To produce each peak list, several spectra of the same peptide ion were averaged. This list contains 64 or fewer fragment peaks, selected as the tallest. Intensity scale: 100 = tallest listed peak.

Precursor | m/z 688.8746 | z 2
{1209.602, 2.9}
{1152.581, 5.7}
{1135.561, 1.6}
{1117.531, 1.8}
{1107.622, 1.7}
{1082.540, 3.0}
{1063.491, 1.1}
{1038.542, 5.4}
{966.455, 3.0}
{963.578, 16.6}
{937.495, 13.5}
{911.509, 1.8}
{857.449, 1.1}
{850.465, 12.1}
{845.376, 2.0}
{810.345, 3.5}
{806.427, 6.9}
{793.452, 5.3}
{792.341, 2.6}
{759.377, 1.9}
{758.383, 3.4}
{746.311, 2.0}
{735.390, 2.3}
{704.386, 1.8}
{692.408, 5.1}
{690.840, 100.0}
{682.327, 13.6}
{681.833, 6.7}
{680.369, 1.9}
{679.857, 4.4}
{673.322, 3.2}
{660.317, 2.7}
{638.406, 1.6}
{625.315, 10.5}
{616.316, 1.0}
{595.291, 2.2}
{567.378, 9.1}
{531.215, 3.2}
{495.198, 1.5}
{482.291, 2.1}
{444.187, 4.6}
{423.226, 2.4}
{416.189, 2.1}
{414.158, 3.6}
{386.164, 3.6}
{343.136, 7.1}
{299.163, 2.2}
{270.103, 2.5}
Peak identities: 567.378 y(5), 638.406 y(6), 963.578 y(9), 482.291 y(9)(2+), 1107.622 y(11), 270.103 b(3), 414.158 b(5), 810.345 b(9), 1117.531 b(12), 792.341 b(9)-18, 386.164 a(5), 679.857 prec-18(2+), 680.369 prec-17(2+)
Peptide matches: {"GPDGSPLDAPPLIK": "probable"}
Molecular formula: C62H101N15O20 | Explained intensity: 18% | Cleavages seen: 5 of 13 | Stretches of unproven order: G1-D3, G4-S5, P6-D8, P10-L12, I13-K14

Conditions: The sample was obtained from Zea mays. For these spectra the fragmentation method was CID.